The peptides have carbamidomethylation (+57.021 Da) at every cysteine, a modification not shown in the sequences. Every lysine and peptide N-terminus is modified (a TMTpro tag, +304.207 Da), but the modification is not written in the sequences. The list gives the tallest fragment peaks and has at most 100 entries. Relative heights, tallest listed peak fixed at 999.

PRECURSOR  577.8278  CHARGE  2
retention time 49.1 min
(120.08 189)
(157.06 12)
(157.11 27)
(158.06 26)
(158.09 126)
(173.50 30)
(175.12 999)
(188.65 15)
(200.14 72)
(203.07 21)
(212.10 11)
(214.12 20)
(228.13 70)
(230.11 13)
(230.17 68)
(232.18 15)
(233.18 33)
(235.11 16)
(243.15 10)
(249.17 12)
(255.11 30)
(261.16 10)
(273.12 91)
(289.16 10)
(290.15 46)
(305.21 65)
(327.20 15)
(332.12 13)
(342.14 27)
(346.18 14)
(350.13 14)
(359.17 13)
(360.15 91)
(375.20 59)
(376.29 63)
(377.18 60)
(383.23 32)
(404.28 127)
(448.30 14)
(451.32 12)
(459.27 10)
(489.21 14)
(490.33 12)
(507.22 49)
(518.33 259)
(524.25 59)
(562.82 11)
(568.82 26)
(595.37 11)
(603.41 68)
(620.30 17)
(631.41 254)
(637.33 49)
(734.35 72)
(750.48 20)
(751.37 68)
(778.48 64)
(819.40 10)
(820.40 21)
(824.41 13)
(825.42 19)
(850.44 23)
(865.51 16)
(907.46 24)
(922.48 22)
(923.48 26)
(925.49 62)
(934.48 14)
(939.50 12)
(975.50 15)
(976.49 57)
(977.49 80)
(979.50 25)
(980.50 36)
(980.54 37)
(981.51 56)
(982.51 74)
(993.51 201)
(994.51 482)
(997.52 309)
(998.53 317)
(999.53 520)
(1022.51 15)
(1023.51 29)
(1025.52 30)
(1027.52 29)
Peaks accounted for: [(175.12, "y1"), (290.15, "y2"), (377.18, "y3"), (524.25, "y4"), (637.33, "y5"), (751.37, "y6"), (404.28, "b1"), (518.33, "b2"), (631.41, "b3"), (778.48, "b4"), (865.51, "b5"), (980.54, "b6"), (157.11, "y1-H2O"), (158.09, "y1-NH3"), (273.12, "y2-NH3"), (359.17, "y3-H2O"), (360.15, "y3-NH3"), (507.22, "y4-NH3"), (620.30, "y5-NH3"), (734.35, "y6-NH3"), (376.29, "a1"), (490.33, "a2"), (603.41, "a3"), (750.48, "a4"), (568.82, "p-H2O++"), (200.14, "internal NL-CO"), (203.07, "internal SD"), (228.13, "internal NL"), (235.11, "internal FS"), (261.16, "internal LF"), (332.12, "internal FSD-H2O"), (350.13, "internal FSD"), (375.20, "internal NLF"), (120.08, "F immonium"), (305.21, "cleaved tag")]
Hits:
* VNLFSDR (99%)
Molecular formula: C45[13C]7H84N12[15N]2O15
Theoretical neutral mass: 1153.6416 Da
Intensity explained: 52%
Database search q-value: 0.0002
Source protein: Thy-1 membrane glycoprotein (Thy1, P01830)
Protein positions: 78-84
Taxon: Rattus norvegicus
Residues whose order the peaks leave open: none

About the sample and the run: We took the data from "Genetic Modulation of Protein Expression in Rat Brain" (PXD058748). This sample is of Rattus norvegicus origin. The sample: material: whole brain. Enzymatic digestion was performed using trypsin. For these measurements the instrument was Orbitrap Fusion and fragmentation was done by HCD.